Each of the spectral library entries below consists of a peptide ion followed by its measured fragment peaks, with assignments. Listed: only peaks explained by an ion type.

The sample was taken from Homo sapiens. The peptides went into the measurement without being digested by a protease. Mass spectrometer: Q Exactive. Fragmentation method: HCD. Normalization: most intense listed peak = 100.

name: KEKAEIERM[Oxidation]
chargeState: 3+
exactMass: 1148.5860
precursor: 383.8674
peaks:
Masse 84.045 Int. 3 "imm. E-18"
Masse 84.081 Int. 100 "imm. K-17"
Masse 86.097 Int. 45 "imm. L/I"
Masse 102.055 Int. 7 "imm. E"
Masse 166.053 Int. 4 "y1"
Masse 220.629 Int. 3 "b4-17(2+)"
Masse 240.134 Int. 16 "b2-18"
Masse 241.117 Int. 2 "b2-17"
Masse 282.645 Int. 2 "y4(2+)"
Masse 285.151 Int. 4 "b5-17(2+)"
Masse 311.170 Int. 4 "EKA-18 internal"
Masse 322.153 Int. 7 "y2"
Masse 329.182 Int. 16 "EKA internal"
Masse 362.536 Int. 14 "prec-64(3+)"
Masse 377.866 Int. 7 "prec-18(3+)"
Masse 378.194 Int. 80 "prec-17(3+)"
Masse 387.198 Int. 16 "y3-64"
Masse 414.731 Int. 3 "b7(2+)"
Masse 433.187 Int. 10 "y3-18"
Masse 437.727 Int. 2 "y7-18(2+)"
Masse 446.732 Int. 4 "y7(2+)"
Masse 451.197 Int. 34 "y3"
Masse 479.254 Int. 8 "y8-64(2+)"
Masse 500.284 Int. 13 "y4-64"
Masse 502.246 Int. 14 "y8-18(2+)"
Masse 511.254 Int. 14 "y8(2+)"
Masse 546.274 Int. 3 "y4-18"
Masse 564.282 Int. 21 "y4"
Masse 569.293 Int. 5 "b5-17"
Masse 586.320 Int. 3 "b5"
Masse 629.322 Int. 3 "y5-64"
Masse 675.309 Int. 1 "y5-18"
Masse 693.326 Int. 6 "y5"
Masse 700.362 Int. 6 "y6-64"
Masse 764.363 Int. 11 "y6"
Estimated probability: 90%

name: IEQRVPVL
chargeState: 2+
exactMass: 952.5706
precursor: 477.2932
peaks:
Masse 70.066 Int. 33 "imm. P"
Masse 72.081 Int. 20 "imm. V"
Masse 84.045 Int. 6 "imm. E-18"
Masse 86.097 Int. 100 "imm. L/I"
Masse 101.071 Int. 4 "imm. Q"
Masse 102.055 Int. 8 "imm. E"
Masse 132.102 Int. 23 "y1"
Masse 215.139 Int. 24 "a2"
Masse 243.134 Int. 14 "b2"
Masse 313.684 Int. 12 "b5(2+)"
Masse 328.224 Int. 7 "y3"
Masse 362.211 Int. 24 "b6(2+)"
Masse 411.741 Int. 3 "b7(2+)"
Masse 513.277 Int. 3 "EQRV internal"
Masse 527.293 Int. 8 "b4"
Masse 583.395 Int. 4 "y5"
Masse 598.367 Int. 5 "a5"
Masse 626.362 Int. 24 "b5"
Masse 711.451 Int. 25 "y6"
Masse 794.488 Int. 4 "a7"
Masse 822.483 Int. 15 "b7"
Masse 840.493 Int. 17 "y7"
Estimated probability: 99%

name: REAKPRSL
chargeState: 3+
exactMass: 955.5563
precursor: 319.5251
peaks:
Masse 70.066 Int. 31 "imm. P"
Masse 84.045 Int. 12 "imm. E-18"
Masse 84.081 Int. 100 "imm. K-17"
Masse 86.097 Int. 50 "imm. L/I"
Masse 101.108 Int. 3 "imm. K"
Masse 102.055 Int. 12 "imm. E"
Masse 112.088 Int. 6 "imm. R-17"
Masse 132.102 Int. 8 "y1"
Masse 236.648 Int. 18 "y4(2+)"
Masse 258.156 Int. 5 "a2"
Masse 269.125 Int. 3 "b2-17"
Masse 286.151 Int. 33 "b2"
Masse 313.519 Int. 3 "prec-18(3+)"
Masse 313.850 Int. 7 "prec-17(3+)"
Masse 329.193 Int. 32 "a3"
Masse 339.176 Int. 5 "b3-18"
Masse 357.187 Int. 32 "b3"
Masse 375.236 Int. 5 "y3"
Masse 413.236 Int. 3 "b7(2+)"
Masse 455.260 Int. 4 "y4-17"
Masse 472.288 Int. 91 "y4"
Masse 485.282 Int. 10 "b4"
Estimated probability: 99%